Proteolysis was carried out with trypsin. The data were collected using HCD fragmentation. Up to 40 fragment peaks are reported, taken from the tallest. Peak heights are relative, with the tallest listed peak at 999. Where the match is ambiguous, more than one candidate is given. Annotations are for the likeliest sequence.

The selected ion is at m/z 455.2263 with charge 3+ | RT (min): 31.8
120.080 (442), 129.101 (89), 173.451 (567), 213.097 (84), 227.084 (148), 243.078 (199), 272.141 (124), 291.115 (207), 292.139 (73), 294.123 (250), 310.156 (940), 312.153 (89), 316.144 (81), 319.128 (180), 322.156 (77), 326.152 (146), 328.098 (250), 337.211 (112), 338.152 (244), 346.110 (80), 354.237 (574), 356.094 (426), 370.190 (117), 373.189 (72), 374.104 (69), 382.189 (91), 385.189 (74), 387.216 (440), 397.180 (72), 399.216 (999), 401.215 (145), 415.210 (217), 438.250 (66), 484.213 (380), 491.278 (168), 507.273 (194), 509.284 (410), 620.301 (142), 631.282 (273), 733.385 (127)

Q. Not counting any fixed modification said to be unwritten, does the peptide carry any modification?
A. The answer is no.

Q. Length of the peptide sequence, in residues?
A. Its length is 12 residues.

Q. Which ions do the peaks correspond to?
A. 213.097 is y(2), 397.180 is y(4), 484.213 is y(5), 631.282 is y(6), 316.144 is y(6)^2+, 620.301 is b(5), 733.385 is b(6), 292.139 is y(3)-H2O, 120.080 is immonium F

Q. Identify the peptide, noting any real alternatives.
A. SKEFQLFSSPHG (confident, 99%)

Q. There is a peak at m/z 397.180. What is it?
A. The peak at m/z 397.180 is assigned to y(4), which represents the last 4 residues (SPHG), charge 1+.

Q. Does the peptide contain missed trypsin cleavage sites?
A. Yes, 1; the enzyme did not cut after K2.

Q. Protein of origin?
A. Serotransferrin (TF, P02787, Homo sapiens), residues 298 to 309.